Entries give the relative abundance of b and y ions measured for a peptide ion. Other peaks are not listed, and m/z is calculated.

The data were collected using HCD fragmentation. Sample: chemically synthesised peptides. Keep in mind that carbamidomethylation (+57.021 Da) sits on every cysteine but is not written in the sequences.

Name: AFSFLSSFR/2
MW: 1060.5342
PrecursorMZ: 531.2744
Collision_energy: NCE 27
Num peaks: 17
175.119 4 y1
219.113 42 b2
305.171 2 y5^2+
306.145 16 b3
322.187 3 y2
378.706 1 y6^2+
409.219 10 y3
422.222 2 y7^2+
453.213 2 b4
495.756 3 y8^2+
496.251 56 y4
566.297 2 b5
609.336 51 y5
653.329 1 b6
756.404 28 y6
843.436 100 y7
990.504 1 y8

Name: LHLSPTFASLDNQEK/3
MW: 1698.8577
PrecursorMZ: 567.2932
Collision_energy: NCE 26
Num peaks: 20
147.113 30 y1
251.150 12 b2
276.155 16 y2
364.234 15 b3
398.721 9 b7^2+
417.204 19 y7^2+
434.240 14 b8^2+
451.266 13 b4
518.257 29 y4
526.256 20 y9^2+
633.284 99 y5
649.367 55 b6
746.368 45 y6
793.894 30 y14^2+
796.435 57 b7
833.400 100 y7
867.472 14 b8
904.437 45 y8
954.504 18 b9
1051.505 21 y9

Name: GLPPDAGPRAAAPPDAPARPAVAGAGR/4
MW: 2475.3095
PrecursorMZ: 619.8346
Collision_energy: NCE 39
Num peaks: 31
171.113 4 b2
175.119 7 y1
232.140 1 y2
268.166 1 b3
303.178 1 y3
349.701 1 y8^2+
360.199 1 y4
427.751 1 y9^2+
431.233 2 b9^2+
431.236 2 y5
435.906 1 y14^3+
468.257 7 y15^3+
511.796 5 y11^2+
530.305 1 y6
547.315 100 y12^2+
601.342 1 y7
604.828 4 y13^2+
608.304 1 b7
623.678 1 y20^3+
642.685 2 y21^3+
653.355 13 y14^2+
666.364 27 y22^3+
698.394 14 y8
701.881 7 y15^2+
704.707 9 y23^3+
737.058 39 y24^3+
737.400 46 y16^2+
769.409 14 y25^3+
772.918 2 y17^2+
776.399 1 b17^2+
808.437 5 y18^2+

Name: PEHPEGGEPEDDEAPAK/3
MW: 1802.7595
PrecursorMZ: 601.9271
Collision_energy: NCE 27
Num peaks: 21
147.113 4 y1
227.103 9 b2
295.632 2 b5^2+
315.203 8 y3
352.654 2 b7^2+
364.162 11 b3
386.240 6 y4
417.175 22 b8^2+
465.701 11 b9^2+
486.219 100 y9^2+
515.282 5 y5
530.223 4 b10^2+
587.736 3 b11^2+
590.257 7 b5
630.309 9 y6
704.300 4 b7
720.810 3 y14^2+
745.336 23 y7
833.342 58 b8
874.379 10 y8
971.432 17 y9

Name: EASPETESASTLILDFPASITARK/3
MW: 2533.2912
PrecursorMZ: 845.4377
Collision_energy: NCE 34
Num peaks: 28
147.113 5 y1
201.087 14 b2
288.119 5 b3
303.214 2 y2
374.251 5 y3
422.256 29 y8^2+
475.299 13 y4
495.790 12 y9^2+
514.214 2 b5
588.383 4 y5
609.846 2 y11^2+
615.262 3 b6
666.388 3 y12^2+
675.415 17 y6
746.452 17 y7
843.505 100 y8
896.004 3 y17^2+
960.525 3 y18^2+
990.573 49 y9
1011.049 5 y19^2+
1075.571 2 y20^2+
1105.600 44 y10
1124.097 4 y21^2+
1218.684 39 y11
1331.768 19 y12
1444.852 7 y13
1545.900 4 y14
1632.932 3 y15

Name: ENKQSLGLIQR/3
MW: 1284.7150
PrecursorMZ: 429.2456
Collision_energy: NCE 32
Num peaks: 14
175.119 28 y1
208.634 4 y3^2+
244.093 1 b2
265.176 1 y4^2+
303.178 32 y2
416.262 58 y3
435.738 2 b8^2+
500.246 4 b4
529.346 16 y4
586.367 100 y5
587.278 4 b5
699.451 5 y6
786.483 4 y7
914.542 1 y8

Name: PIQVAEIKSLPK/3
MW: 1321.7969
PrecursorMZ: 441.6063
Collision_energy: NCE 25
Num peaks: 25
147.113 20 y1
211.144 38 b2
244.166 26 y2
286.692 8 y5^2+
339.203 23 b3
343.234 54 y6^2+
357.250 3 y3
407.755 2 y7^2+
438.271 13 b4
443.274 9 y8^2+
444.282 22 y4
483.785 7 b9^2+
492.808 23 y9^2+
509.308 10 b5
540.327 7 b10^2+
556.837 100 y10^2+
572.377 19 y5
588.853 3 b11^2+
613.379 55 y11^2+
638.351 24 b6
685.461 8 y6
751.435 7 b7
814.503 7 y7
885.540 18 y8
984.609 7 y9